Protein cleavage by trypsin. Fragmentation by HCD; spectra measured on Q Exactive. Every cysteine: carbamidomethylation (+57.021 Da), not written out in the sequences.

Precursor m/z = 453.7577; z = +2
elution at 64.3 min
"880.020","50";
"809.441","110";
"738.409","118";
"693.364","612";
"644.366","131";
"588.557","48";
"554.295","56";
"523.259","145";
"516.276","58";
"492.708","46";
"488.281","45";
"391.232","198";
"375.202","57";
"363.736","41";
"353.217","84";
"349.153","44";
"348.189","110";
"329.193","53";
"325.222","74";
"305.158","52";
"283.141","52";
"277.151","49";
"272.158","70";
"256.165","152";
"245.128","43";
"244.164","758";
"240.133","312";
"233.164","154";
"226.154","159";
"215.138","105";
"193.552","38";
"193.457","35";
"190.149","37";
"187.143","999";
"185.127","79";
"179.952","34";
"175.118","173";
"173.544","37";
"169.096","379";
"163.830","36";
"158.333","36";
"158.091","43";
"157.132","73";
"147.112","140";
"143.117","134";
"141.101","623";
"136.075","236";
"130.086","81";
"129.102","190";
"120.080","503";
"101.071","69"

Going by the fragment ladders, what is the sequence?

Precursor at m/z 453.7577 and 2+, hence neutral mass 905.501 Da.

Here is the y series, read from the C-terminus and starting from water plus a proton (19.018):
y1 147.112: +128.094 = K
y2 244.164: +97.052 = P
y3 391.232: +147.068 = F
y4 554.295: +163.063 = Y
y6 738.409: +184.114 = a gap that fits A + L/I (order open)
Spacing between the final y ion and MH+: 168.10 = a gap that fits A + P (order open)

Stepping through the b ions from the N-terminus, beginning from a proton (1.007):
b2 169.096: +168.089 = a gap that fits A + P (order open)
b3 240.133: +71.037 = A
b4 353.217: +113.084 = L/I
b5 516.276: +163.059 = Y
Whole peptide (MH+, less water) minus the last b ion: 372.22 = a gap that this step does not resolve

From these steps alone: [168.089]ALYFPK. Each L may be isoleucine.

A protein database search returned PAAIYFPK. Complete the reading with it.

168.089 = PA (calculated 168.090)
The peptide's calculated mass is 905.501 Da.

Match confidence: 99%
Explained peaks:
120.080 F immonium
129.102 y1-H2O
130.086 y1-NH3
136.075 Y immonium
141.101 a2
147.112 y1
157.132 internal AI-CO
169.096 b2
185.127 internal AI
226.154 y2-H2O
240.133 b3
244.164 y2
245.128 internal FP
256.165 internal AAI
277.151 internal IY
325.222 a4
348.189 internal AIY
353.217 b4
391.232 y3
488.281 a5
516.276 b5
554.295 y4
738.409 y6